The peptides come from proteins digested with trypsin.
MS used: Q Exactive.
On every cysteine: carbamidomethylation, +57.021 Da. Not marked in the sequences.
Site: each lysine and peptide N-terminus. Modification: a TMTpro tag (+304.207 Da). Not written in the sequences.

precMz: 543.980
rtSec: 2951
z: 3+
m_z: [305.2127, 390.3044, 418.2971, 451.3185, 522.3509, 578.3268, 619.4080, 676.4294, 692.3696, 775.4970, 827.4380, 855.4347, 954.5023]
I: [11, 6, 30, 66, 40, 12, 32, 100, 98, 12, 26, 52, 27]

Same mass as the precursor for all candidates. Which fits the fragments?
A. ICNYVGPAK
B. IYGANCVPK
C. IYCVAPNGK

A

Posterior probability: 99%
Fragment assignments: 305.2127: whole tag; 390.3044: a1; 418.2971: b1; 451.3185: y1; 522.3509: y2; 578.3268: b2; 619.4080: y3; 676.4294: y4; 692.3696: b3; 775.4970: y5; 827.4380: a4; 855.4347: b4; 954.5023: b5